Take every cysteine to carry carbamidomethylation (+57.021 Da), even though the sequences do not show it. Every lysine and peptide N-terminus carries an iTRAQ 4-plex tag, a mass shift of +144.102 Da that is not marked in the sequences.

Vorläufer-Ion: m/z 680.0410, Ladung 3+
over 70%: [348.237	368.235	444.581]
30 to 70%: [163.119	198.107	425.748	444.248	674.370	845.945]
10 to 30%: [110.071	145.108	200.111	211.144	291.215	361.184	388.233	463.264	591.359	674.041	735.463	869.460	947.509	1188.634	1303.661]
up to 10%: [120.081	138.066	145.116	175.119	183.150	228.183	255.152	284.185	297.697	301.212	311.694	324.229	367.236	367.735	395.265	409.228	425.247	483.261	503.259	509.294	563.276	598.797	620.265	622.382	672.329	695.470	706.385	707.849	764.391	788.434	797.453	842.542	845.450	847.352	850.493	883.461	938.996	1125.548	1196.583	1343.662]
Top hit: RPLLAFACDDKDGK, secure
PTMs: only the fixed ones | Monoisotopic mass: 2037.1043 Da | Bonds covered: 12 of 13 | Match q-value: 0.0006 | Source protein: THO complex subunit 3 (THOC3, Q96J01) | Location: 319-332 | Species: Homo sapiens
Ion assignments: 120.081 [F immonium], 145.108 [intact tag], 183.150 [int PL-28], 211.144 [int PL], 291.215 [y1], 301.212 [b1], 324.229 [int PLL], 348.237 [y2], 368.235 [y4^2], 388.233 [int DK], 395.265 [int PLLA], 425.748 [y5^2], 463.264 [y3], 483.261 [y6^2], 503.259 [int DDK], 563.276 [y7^2], 598.797 [y8^2], 672.329 [y9^2], 674.041 [precursor-18^3], 674.370 [precursor-17^3], 695.470 [b5], 707.849 [y10^2], 735.463 [y4], 764.391 [y11^2], 788.434 [b11^2], 842.542 [b6], 845.945 [b12^2], 850.493 [y5], 869.460 [y13^2], 947.509 [y6-18], 1125.548 [y7], 1188.634 [b9], 1196.583 [y8], 1303.661 [b10], 1343.662 [y9]

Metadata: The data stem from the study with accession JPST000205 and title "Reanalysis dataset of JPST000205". Organism: Homo sapiens. The sample: strain: HCT116; material: cells; health: colorectal cancer; itraq mix: metastatic clone (116, 117) vs non-metastatic parent clone (114, 115). Digestion was done with trypsin. The spectra were recorded on LTQ Orbitrap Velos.